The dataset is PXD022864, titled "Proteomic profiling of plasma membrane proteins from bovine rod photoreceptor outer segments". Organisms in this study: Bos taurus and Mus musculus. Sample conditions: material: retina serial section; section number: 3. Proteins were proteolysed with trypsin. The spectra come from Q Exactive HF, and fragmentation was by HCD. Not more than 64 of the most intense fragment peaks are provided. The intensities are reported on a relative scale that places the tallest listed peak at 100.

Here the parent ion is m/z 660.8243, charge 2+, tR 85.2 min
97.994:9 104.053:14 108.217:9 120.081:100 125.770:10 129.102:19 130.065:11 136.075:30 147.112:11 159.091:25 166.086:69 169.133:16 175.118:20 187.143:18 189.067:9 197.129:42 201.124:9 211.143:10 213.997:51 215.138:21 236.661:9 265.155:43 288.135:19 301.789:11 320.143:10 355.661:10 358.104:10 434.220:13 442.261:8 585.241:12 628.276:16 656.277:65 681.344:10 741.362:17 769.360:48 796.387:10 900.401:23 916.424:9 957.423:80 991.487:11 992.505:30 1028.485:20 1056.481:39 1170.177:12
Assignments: immonium M 104.053, immonium F 120.081, y1 166.086, internal MG 189.067, y2 265.155, internal MGV 288.135, b5 585.241, b6 656.277, a7 741.362, b7 769.360, b8 900.401, b9 957.423, b10 1056.481
Best match: FGENHAIMGVVF
Confidence: near certain, 99%
Calculated monoisotopic mass: 1319.6332 Da
Precursor error: +0.6 ppm
Backbone bonds with an ion: 7 of 11
Protein match: Rhodopsin (Rho, P15409)
Position in protein: 148-159
Species: Mus musculus
Cleavage: one end was not made by the enzyme